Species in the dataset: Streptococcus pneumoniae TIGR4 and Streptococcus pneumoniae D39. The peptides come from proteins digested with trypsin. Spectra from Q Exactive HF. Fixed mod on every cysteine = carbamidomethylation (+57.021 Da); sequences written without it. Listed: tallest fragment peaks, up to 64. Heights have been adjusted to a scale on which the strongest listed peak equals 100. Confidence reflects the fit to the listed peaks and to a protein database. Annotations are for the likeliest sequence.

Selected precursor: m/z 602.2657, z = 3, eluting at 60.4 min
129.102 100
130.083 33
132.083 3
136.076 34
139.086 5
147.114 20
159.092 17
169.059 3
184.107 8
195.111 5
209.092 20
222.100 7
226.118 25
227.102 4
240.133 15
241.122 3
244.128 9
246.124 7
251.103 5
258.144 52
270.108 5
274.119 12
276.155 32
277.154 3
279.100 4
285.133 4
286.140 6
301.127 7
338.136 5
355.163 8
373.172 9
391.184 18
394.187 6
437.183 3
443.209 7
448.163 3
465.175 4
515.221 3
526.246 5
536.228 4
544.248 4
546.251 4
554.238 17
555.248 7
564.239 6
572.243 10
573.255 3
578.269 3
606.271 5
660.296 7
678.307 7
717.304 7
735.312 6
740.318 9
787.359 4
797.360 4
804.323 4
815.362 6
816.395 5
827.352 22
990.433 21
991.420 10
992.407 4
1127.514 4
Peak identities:
mz,ion
147.114,y1+ +K
276.155,y2+ +E
391.184,y3+ +D
554.238,y4+ +Y
740.318,y5+ +W
827.352,y6+ +S
990.433,y7+ +Y
564.239,y8++ +H
244.128,b2+ +DK
373.172,b3+ +E
678.307,b6+ +GTF
815.362,b7+ +H
129.102,y1-H2O+
258.144,y2-H2O+
536.228,y4-H2O+
555.248,y8-H2O++
226.118,b2-H2O+
227.102,b2-NH3+
355.163,b3-H2O+
660.296,b6-H2O+
797.360,b7-H2O+
246.124,internal SW-CO
251.103,internal YS
274.119,internal SW
285.133,internal FH
301.127,internal HY
437.183,internal YSW
465.175,internal WYD
136.076,imm. Y
159.092,imm. W
Shortlist:
1. DKEGTFHYSWYDEK (99%)
Modifications: none | Chemical formula: C83H109N19O27 | Bonds covered: 10 of 13 | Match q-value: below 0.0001 | Protein match: 6-phosphogluconate dehydrogenase, decarboxylating (gnd, A0A0H2ZLA5) | Organism: Streptococcus pneumoniae | Neutral mass: 1803.775 Da